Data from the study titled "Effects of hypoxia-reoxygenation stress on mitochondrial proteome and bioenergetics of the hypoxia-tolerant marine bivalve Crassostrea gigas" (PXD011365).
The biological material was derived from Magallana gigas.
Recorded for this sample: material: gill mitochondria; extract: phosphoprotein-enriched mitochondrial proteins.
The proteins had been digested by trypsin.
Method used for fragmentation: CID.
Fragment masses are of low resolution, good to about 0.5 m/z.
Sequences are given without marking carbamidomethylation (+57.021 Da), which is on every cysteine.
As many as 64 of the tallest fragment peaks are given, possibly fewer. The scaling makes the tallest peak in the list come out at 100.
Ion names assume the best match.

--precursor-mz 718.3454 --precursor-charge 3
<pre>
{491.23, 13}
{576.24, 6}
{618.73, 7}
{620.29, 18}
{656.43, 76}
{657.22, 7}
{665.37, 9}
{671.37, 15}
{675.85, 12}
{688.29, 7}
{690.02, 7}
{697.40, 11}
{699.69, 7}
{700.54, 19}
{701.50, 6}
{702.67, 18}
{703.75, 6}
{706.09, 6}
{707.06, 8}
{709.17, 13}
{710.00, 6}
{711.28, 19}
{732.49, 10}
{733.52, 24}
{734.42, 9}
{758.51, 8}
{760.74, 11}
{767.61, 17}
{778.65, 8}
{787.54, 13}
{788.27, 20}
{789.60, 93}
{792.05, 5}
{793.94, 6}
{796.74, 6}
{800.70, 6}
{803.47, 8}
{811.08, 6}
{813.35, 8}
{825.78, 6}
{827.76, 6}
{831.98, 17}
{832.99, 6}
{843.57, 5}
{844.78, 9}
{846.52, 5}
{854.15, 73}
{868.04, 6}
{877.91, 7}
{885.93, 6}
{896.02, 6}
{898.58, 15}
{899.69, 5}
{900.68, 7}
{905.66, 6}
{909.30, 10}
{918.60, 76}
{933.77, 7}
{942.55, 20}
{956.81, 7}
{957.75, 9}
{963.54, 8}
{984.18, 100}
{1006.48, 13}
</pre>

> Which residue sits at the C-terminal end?
K, that is, lysine.

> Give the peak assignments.
y4 = 491.23; y5 +E = 620.29; y6 +L = 733.52; y7 +L = 846.52; y11(2+) = 675.85; y14(2+) +GVA = 789.60; y15(2+) +E = 854.15; y16(2+) +E = 918.60; y17(2+) +M = 984.18; y17(3+) = 656.43; b5 = 576.24; b7 +GV = 732.49; b8 +A = 803.47; b14(2+) = 767.61; b15(2+) +E = 831.98; y12(2+) or b13(2+) = 711.28; y6 13C = 734.42

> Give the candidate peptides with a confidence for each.
GEMEEGVANFDKLLEGWTK (0.99)

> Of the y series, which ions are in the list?
y4, y5, y6, y7, y11, y14, y15, y16 and y17.

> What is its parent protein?
Complement component 1 Q subcomponent-binding protein, mitochondrial (A0A8W8KW40), residues 91 to 109.

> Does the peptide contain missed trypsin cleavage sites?
1, on the C-terminal side of K12.

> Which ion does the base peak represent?
The peak at m/z 984.18 belongs to y17(2+), i.e. the last 17 residues (MEEGVANFDKLLEGWTK), charge 2+.